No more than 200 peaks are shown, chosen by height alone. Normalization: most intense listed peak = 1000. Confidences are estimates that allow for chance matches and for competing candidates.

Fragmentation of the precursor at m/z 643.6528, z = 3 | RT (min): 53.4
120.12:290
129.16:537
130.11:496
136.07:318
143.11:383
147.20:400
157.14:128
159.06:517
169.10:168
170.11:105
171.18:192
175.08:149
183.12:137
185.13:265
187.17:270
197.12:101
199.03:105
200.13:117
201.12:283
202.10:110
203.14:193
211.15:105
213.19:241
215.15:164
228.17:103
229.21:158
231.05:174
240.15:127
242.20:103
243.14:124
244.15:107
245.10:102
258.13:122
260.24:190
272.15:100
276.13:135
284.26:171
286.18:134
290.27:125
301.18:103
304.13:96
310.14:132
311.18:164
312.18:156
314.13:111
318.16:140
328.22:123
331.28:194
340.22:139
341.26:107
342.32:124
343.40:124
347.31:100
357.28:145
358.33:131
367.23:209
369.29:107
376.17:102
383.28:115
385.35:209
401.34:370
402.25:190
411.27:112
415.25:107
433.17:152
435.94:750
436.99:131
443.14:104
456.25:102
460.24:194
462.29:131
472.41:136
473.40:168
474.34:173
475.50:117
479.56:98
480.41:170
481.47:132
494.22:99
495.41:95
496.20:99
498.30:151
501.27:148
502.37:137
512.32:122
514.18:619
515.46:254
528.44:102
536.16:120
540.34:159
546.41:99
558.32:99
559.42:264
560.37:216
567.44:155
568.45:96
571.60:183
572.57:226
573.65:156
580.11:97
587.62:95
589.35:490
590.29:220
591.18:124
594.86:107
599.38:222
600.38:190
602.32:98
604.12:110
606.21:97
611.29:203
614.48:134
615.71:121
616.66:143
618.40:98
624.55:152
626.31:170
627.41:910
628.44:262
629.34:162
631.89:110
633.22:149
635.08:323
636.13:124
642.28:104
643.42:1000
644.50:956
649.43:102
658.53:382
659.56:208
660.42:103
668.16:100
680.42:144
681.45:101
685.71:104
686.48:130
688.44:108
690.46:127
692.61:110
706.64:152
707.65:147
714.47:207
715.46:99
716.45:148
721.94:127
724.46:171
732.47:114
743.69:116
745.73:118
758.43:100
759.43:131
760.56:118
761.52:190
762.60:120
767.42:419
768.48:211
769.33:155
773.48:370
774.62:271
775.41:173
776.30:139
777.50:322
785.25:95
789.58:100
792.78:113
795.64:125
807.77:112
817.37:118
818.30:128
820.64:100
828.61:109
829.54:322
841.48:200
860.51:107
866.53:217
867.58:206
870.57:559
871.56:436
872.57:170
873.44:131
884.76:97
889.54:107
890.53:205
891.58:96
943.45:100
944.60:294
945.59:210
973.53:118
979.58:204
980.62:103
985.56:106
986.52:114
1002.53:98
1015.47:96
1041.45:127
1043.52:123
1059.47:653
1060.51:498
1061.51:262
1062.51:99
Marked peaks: 147.20: y1 | 260.24: y2 | 331.28: y3 | 460.24: y4 | 559.42: y5 | 658.53: y6 | 773.48: y7 | 870.57: y8 | 435.94: y8++ | 985.56: y9 | 286.18: b2 | 401.34: b3 | 201.12: b3++ | 514.18: b4 | 627.41: b5 | 714.47: b6 | 829.54: b7 | 944.60: b8 | 1059.47: b9 | 129.16: a1 or y1-H2O | 628.44: b5 iso1 | 659.56: y6 iso1 | 715.46: b6 iso1 | 945.59: b8 iso1 | 1060.51: b9 iso1
Potential peptides:
1. REDLLSDDDPDVVEALK | 99%
Mods: none | Molecular formula: C81H133N21O33 | Explained intensity: 24% | Bond coverage: 15 of 16 | Protein match: Cytochrome b-c1 complex subunit 7 (A0A913X8W7) | Protein's organism: Exaiptasia diaphana | Observed mass: 1927.937 Da | Order taken from the database: R1-E2

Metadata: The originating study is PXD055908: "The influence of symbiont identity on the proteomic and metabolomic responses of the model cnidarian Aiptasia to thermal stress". organism=Exaiptasia diaphana. Conditions of this sample: material: host tissue fraction (symbionts removed). The digest was prepared with trypsin. Mass spectrometer Orbitrap Fusion Lumos, fragmentation HCD. Fragments were measured at unit resolution, so match them within 0.5 m/z.